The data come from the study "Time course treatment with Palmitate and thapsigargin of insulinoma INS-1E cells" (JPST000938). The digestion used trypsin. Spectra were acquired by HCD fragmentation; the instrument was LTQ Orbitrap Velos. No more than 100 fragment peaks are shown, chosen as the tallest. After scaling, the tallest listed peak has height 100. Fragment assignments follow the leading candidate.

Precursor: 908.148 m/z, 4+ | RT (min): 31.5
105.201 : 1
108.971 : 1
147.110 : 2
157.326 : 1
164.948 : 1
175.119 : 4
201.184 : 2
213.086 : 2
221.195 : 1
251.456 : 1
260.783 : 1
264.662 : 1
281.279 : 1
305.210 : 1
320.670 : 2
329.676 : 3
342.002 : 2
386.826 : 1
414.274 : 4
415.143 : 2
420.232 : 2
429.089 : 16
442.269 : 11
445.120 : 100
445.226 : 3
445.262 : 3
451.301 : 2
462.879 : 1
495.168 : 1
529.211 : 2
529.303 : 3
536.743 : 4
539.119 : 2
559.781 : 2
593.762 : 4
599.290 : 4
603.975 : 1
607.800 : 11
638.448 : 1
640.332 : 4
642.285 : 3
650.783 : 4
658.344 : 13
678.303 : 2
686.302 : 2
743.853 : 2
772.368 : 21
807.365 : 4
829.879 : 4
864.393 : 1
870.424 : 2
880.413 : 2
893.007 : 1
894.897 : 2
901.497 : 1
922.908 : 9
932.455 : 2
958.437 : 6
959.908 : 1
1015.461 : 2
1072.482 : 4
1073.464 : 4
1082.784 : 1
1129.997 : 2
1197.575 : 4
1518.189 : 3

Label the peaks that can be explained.
175.119,y1 +R
607.800,y10^2
743.853,y13^2 +GSQ
772.368,y14^2 +G
829.879,y15^2 +D
922.908,y17^2 +GE
958.437,y18^2 +A
1015.461,y19^2 +N
1129.997,y21^2 +DN
442.269,b1 +[+304.2054]-H
529.303,b2 +S
658.344,b3 +E
329.676,b3^2
870.424,b5 +PD
1072.482,b7 +SD
536.743,b7^2
593.762,b8^2 +N
650.783,b9^2 +N
686.302,b10^2 +A
1197.575,y10-NH3
599.290,y10-NH3^2
640.332,b3-H2O
320.670,b3-H2O^2
642.285,b9-NH3^2
414.274,a1
213.086,int. PD
415.143,int. PDSD
305.210,tag ion

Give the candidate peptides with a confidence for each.
[+304.2054]-HSEPDSDNNADNNAGEDGGSQPPALC[+57.0215]SEERR
Match confidence: 0.99
Runners-up: nothing close

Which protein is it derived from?
IQ motif containing E (Iqce, A0ABK0M2F5, Rattus norvegicus), residues 629 to 659.

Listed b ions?
b1, b2, b3, b5, b7, b8, b9 and b10.

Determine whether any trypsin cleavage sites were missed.
1, on the C-terminal side of R30.

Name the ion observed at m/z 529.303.
That peak, m/z 529.303, is b2: the first 2 residues (HS), charge 1+.